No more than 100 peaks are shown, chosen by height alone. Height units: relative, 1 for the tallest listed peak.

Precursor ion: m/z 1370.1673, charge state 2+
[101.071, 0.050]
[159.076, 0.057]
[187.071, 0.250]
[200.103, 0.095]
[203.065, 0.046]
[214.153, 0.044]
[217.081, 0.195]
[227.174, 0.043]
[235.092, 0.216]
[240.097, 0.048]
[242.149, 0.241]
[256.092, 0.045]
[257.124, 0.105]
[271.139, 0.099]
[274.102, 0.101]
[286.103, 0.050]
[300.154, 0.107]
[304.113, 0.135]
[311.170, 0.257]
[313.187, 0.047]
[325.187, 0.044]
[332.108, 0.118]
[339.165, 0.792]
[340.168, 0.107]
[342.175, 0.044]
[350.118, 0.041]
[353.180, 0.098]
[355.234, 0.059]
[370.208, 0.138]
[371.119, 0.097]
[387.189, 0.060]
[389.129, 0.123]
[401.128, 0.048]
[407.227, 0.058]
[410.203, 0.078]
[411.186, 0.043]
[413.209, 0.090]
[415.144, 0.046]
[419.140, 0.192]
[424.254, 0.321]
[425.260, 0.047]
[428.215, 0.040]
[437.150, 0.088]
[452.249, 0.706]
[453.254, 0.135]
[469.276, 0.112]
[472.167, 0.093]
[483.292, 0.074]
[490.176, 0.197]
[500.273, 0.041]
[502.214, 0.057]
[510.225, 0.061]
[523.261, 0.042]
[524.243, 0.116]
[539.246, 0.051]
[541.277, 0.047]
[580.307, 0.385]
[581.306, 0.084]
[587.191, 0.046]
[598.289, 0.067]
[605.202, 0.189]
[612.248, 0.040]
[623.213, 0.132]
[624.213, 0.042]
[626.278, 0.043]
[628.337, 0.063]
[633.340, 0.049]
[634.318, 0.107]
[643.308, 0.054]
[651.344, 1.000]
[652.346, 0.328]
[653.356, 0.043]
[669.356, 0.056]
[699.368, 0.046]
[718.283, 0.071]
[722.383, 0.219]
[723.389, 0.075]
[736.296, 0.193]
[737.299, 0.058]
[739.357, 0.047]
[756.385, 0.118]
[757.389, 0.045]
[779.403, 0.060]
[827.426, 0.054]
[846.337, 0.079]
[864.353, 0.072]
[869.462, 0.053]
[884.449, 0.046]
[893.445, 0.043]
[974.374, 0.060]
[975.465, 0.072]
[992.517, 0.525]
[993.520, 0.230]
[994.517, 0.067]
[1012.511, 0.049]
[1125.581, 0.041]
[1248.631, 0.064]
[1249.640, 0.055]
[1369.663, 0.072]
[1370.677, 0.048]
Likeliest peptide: [-17.0265]-QNLLQAAGNVGQASGELLQQIGESDTD (99%)
Molecular formula: C113H183N33O46 | Monoisotopic mass: 2738.2995 Da | Precursor mass error: +7.5 ppm | Protein match: Talin-1 (TLN1, Q9Y490) | Location: 635-661 | Organism: Homo sapiens | Residues whose order the peaks leave open: Q1-L3, G11-A13, S14-Q19, G22-E23, T26-D27
Fragment ions:
101.071	imm(Q)
159.076	AS internal
187.071	GE internal
200.103	QA internal
203.065	SD internal
214.153	LQ-CO internal
217.081	y2-H2O+
227.174	LL internal
235.092	y2+
242.149	LQ internal
256.092	SGE-H2O internal
257.124	QQ internal
271.139	QAA internal
274.102	SGE internal
286.103	SDT-H2O internal
300.154	GEL internal
304.113	SDT internal
311.170	a3+
313.187	LQA internal
332.108	y3-H2O+
339.165	b3+
340.168	b3+ M+1
342.175	AGNV internal
350.118	y3+
355.234	LLQ internal
370.208	LQQ internal
387.189	SGEL internal
389.129	GESD internal
419.140	y4-H2O+
424.254	a4+
425.260	a4+ M+1
428.215	QIGE internal
437.150	y4+
452.249	b4+
453.254	b4+ M+1
469.276	NLLQ internal
483.292	LLQQ internal
580.307	b5+
581.306	b5+ M+1
605.202	y6-H2O+
623.213	y6+
624.213	y6+ M+1
633.340	b6-H2O+
634.318	b6-NH3+
651.344	b6+
652.346	b6+ M+1
653.356	b6+ M+2
718.283	y7-H2O+
722.383	b7+
723.389	b7+ M+1
736.296	y7+
737.299	y7+ M+1
779.403	b8+
846.337	y8-H2O+
864.353	y8+
893.445	b9+
992.517	b10+
993.520	b10+ M+1
994.517	b10+ M+2
1248.631	b13+
1249.640	b13+ M+1

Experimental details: The origin of the sample is Homo sapiens. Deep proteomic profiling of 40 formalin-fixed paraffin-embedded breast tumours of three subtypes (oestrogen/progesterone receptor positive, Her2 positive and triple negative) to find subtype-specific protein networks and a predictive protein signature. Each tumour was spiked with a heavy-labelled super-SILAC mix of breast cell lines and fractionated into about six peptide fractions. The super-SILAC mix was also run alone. Precursor fragmentation: HCD.